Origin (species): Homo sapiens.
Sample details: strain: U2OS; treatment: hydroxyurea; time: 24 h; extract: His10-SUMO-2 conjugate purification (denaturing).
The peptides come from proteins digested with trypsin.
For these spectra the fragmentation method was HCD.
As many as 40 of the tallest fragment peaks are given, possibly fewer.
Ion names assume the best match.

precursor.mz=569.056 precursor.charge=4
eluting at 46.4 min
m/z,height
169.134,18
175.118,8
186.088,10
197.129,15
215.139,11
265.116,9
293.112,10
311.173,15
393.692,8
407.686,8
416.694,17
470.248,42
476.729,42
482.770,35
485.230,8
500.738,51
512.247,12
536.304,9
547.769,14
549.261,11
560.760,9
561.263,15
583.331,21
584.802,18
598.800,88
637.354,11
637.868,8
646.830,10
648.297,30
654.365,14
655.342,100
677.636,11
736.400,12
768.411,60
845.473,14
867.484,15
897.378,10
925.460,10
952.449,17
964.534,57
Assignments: internal-PV-CO 169.134; y_1 175.118; internal-NA 186.088; internal-PV 197.129; internal-PVN 311.173; b_7-H2O++ 407.686; b_7++ 416.694; y_4 470.248; y_9++ 482.770; b_9++ 500.738; b_10++ 549.261; y_5 583.331; b_11++ 598.800; b_12-NH3++ 646.830; b_5 648.297; y_6 654.365; b_12++ 655.342; y_7 768.411; y_8 867.484; y_9 964.534
Interpretation: (carb)-RHSSHPSPAPVLPVNALGHTR
Match confidence: 99%
Modifications: carbamylation on the N-terminus | Calculated monoisotopic mass: 2272.1937 Da | Cleavages seen: 12 of 20 | Source protein: Autism susceptibility gene 2 protein (AUTS2, Q8WXX7) | Protein's organism: Homo sapiens | Precursor neutral mass: 2272.195 Da